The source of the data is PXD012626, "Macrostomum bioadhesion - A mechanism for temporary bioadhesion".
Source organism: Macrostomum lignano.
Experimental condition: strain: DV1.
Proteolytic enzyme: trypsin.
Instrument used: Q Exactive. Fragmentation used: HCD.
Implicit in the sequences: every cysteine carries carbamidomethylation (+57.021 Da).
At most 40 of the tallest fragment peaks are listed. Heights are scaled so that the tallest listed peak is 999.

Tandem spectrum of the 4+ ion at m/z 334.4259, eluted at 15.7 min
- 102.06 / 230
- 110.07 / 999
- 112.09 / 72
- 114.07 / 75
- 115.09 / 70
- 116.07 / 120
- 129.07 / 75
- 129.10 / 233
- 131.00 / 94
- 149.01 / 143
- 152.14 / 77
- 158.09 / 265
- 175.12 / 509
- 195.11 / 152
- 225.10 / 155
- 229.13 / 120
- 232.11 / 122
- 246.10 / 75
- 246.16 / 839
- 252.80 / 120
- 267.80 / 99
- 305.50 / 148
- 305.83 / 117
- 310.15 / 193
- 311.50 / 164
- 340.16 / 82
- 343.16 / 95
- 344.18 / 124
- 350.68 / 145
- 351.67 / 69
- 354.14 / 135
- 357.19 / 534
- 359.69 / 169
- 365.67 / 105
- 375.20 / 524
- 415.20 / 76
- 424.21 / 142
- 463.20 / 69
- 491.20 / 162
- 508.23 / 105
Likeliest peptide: HSEHKVEIEAR
Reliability: confident, 99%
Other possibilities: -
Chemical formula: C56H91N19O19; Intensity explained: 69%; Cleavages seen: 9 of 10; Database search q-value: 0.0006; Precursor neutral mass: 1333.674 Da; Order taken from the database: H1-S2
Labelled peaks: {"imm E": 102.06, "imm H": 110.07, "imm R-NH3": 112.09, "y1-NH3": 158.09, "y1": 175.12, "b2": 225.10, "y2-NH3": 229.13, "b4++": 246.10, "y2": 246.16, "b5++": 310.15, "b6-H2O++": 350.68, "b3": 354.14, "y3-H2O": 357.19, "b6++": 359.69, "y3": 375.20, "b7-H2O++": 415.20, "b7++": 424.21, "a4": 463.20, "b4": 491.20}